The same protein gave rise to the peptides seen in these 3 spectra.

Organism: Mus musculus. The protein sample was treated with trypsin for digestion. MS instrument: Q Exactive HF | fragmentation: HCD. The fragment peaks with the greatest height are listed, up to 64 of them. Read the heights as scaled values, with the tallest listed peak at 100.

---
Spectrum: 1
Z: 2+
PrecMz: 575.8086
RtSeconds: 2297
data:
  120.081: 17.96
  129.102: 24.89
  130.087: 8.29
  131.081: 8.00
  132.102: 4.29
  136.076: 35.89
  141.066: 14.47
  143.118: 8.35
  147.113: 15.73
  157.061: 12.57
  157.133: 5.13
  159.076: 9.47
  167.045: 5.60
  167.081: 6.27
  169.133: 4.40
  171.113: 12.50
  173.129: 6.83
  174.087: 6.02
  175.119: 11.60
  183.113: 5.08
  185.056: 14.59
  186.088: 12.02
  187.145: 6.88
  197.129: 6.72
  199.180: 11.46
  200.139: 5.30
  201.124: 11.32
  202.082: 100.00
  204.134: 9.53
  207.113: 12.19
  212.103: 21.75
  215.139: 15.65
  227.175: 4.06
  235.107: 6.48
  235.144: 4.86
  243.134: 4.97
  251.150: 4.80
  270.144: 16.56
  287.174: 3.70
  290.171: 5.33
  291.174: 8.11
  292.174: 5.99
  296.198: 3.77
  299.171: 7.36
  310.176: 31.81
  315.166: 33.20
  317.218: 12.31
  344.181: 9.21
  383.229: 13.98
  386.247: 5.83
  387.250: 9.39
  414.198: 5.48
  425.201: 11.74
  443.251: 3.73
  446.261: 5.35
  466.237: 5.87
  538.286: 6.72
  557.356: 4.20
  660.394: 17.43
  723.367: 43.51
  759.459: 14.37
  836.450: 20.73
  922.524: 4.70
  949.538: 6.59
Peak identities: y(1)+ +K at 147.113; y(2)+ +Y at 310.176; y(3)+ +D at 425.201; y(4)+ +L at 538.286; y(6)+ +GQ at 723.367; y(7)+ +I at 836.450; y(8)+ +L at 949.538; b(2)+ +SN at 202.082; b(3)+ +L at 315.166; y(1)-H2O+ at 129.102; y(1)-NH3+ at 130.087; b(2)-NH3+ at 185.056; a(2)+ at 174.087; a(3)+ at 287.174; int(IG-CO) at 143.118; int(IG) at 171.113; int(GQ) at 186.088; int(LI-CO) at 199.180; int(LI) at 227.175; int(IGQ) at 299.171; int(GQLD) at 414.198; imm. Y at 136.076
Candidate: SNLIGQLDYK, 0.99

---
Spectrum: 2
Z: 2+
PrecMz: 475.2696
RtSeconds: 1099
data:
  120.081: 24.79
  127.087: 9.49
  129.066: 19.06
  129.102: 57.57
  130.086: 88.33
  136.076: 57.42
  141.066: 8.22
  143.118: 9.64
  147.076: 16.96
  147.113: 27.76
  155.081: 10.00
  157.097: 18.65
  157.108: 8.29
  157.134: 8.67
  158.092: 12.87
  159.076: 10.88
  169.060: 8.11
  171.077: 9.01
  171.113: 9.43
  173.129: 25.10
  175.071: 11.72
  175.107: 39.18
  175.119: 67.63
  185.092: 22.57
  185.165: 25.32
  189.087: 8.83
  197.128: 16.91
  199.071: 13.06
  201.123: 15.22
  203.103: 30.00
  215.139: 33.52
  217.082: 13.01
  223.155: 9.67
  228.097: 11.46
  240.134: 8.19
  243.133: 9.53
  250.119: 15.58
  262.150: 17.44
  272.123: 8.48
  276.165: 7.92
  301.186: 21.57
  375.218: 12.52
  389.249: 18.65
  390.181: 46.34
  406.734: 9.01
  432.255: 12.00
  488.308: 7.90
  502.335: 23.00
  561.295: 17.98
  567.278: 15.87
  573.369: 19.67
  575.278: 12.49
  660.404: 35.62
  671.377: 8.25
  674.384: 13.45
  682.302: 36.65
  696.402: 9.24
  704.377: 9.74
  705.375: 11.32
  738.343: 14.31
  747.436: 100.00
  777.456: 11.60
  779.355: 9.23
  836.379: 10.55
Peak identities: y(1)+ +R at 175.119; y(2)+ +T at 276.165; y(3)+ +L at 389.249; y(4)+ +L at 502.335; y(5)+ +A at 573.369; y(6)+ +S at 660.404; y(7)+ +S at 747.436; b(2)+ +TT at 203.103; b(6)+ at 561.295; y(1)-H2O+ at 157.108; y(1)-NH3+ at 158.092; b(2)-H2O+ at 185.092; b(3)-H2O+ at 272.123; a(2)+ at 175.107
Candidate: TTSSALLTR, 0.99

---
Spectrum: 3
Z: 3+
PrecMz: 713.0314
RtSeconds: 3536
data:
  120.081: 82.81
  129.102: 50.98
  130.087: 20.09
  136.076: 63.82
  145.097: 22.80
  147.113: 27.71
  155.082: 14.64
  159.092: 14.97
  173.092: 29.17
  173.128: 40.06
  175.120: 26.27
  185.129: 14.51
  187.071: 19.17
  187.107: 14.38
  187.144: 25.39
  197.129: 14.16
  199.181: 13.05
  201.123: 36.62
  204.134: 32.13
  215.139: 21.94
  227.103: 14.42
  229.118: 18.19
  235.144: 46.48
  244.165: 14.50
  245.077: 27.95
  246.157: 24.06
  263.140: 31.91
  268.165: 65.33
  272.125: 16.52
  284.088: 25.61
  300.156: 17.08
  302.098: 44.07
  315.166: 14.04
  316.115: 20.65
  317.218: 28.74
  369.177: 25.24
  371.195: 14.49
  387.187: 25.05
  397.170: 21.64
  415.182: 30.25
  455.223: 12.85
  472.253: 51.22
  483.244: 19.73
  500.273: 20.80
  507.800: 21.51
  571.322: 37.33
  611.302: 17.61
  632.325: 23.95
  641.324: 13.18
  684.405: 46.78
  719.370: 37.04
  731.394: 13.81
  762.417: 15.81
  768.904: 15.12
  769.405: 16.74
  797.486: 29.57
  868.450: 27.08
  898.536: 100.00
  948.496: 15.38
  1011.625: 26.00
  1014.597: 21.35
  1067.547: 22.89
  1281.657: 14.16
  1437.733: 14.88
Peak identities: y(1)+ +K at 147.113; y(2)+ +G at 204.134; y(3)+ +L at 317.218; y(6)+ +AED at 632.325; y(7)+ +V at 731.394; y(8)+ +H at 868.450; y(10)+ +AQ at 1067.547; y(12)++ +DV at 641.324; y(14)+ +GV at 1437.733; y(14)++ at 719.370; y(15)++ +V at 768.904; b(2)+ +AT at 173.092; y(1)-H2O+ at 129.102; y(1)-NH3+ at 130.087; y(2)-NH3+ at 187.107; b(2)-H2O+ at 155.082; b(3)-H2O+ at 268.165; a(2)+ at 145.097; int(GVD) at 272.125; int(LAD) at 300.156; int(ADE) at 316.115; int(VGVD) at 371.195; int(ADEV) at 415.182; y(15)++ isotope at 769.405
Candidate: ATLADEVGVDVAQHVAEDLGK, 0.99

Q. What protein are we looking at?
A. Trifunctional enzyme subunit alpha, mitochondrial (Hadha, Q8BMS1).

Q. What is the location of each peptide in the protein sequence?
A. TTSSALLTR (30-38), SNLIGQLDYK (427-436), ATLADEVGVDVAQHVAEDLGK (585-605).

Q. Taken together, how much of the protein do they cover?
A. Residue count: 40 covered of 763 total (5%).